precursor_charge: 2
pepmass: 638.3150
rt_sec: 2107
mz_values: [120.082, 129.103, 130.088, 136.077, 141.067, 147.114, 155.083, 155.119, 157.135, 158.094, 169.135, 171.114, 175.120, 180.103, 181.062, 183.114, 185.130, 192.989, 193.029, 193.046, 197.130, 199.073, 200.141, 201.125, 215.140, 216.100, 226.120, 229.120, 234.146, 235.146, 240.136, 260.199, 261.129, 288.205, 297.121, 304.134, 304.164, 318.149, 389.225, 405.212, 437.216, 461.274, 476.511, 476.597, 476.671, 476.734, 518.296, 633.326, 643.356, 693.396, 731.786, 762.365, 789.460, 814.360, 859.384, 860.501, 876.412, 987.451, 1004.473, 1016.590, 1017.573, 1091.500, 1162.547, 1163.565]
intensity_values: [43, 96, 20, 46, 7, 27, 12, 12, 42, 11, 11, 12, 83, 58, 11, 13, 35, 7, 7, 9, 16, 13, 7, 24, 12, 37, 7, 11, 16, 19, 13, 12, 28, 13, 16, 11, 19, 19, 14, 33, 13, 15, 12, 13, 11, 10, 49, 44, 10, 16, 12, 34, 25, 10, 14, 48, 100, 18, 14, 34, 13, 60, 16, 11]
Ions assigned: 157.14 -> a2 | 158.09 -> y1-NH3 | 175.12 -> y1 | 185.13 -> b2 | 304.16 -> y2 | 405.21 -> y3 | 518.30 -> y4 | 633.33 -> y5 | 762.37 -> y6 | 859.38 -> y7-NH3 | 876.41 -> y7 | 987.45 -> y8-NH3 | 1004.47 -> y8 | 1091.50 -> y9 | 1162.55 -> y10
Best hit: LASQNEDLTER
ID confidence: confident
Modifications: none
Molecular formula: C51H86N16O22
Monoisotopic mass: 1274.6103 Da
Bonds covered: 10 of 10
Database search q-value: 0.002
Protein match: Protein SLX4IP (SLX4IP, Q5VYV7)
Species: Homo sapiens
Neutral mass: 1274.615 Da
Termini: one end was not made by the enzyme
Residues the ladder does not order: none

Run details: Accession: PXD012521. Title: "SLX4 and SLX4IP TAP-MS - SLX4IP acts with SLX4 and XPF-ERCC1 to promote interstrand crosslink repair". This one is from Homo sapiens. Recorded for this sample: strain: HEK293T; material: cells; genotype: stable expression of C-terminal SFB-tagged SLX4IP; treatment: untreated; extract: tandem affinity purification (streptavidin and S-protein beads). Cleavage enzyme: trypsin. Which instrument and fragmentation? Q Exactive and HCD.